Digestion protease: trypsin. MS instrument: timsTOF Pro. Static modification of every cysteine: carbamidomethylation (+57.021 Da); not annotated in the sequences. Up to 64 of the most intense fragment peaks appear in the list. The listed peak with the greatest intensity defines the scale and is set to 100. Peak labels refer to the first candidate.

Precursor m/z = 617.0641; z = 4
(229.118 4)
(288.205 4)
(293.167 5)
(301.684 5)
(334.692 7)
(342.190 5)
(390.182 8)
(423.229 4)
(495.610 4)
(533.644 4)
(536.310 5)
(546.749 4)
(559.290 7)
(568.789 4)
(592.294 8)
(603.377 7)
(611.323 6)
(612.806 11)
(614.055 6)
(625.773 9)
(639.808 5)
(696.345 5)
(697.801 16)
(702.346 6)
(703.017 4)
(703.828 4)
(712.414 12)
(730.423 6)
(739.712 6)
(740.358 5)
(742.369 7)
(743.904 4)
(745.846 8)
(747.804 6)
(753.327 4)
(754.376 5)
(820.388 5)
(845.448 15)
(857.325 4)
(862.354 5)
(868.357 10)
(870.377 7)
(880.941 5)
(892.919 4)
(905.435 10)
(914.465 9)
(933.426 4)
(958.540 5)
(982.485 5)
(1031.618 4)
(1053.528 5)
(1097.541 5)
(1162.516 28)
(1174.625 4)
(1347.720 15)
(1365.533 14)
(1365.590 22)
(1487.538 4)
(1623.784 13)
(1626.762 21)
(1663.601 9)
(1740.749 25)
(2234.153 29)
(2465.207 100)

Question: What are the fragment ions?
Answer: 288.205 -> y2+ +IR | 301.684 -> y5++ +KGE | 730.423 -> y6+ +Q | 845.448 -> y7+ +D | 423.229 -> y7++ | 958.540 -> y8+ +I | 536.310 -> y9++ +L | 1347.720 -> y11+ +FE | 702.346 -> y17+++ | 753.327 -> b6+ | 868.357 -> b7+ +D | 697.801 -> b11++ | 293.167 -> y5-NH3++ | 712.414 -> y6-H2O+ | 745.846 -> b12-NH3++ | 612.806 -> precursor-NH3++++ | 2465.207 -> precursor+

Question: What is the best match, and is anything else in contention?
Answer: TMKDYNDIHFELIDQKGEIR
How sure: 0.99

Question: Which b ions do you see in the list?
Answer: b6, b7 and b11.

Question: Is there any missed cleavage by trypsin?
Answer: missed=2; after K3 and K16.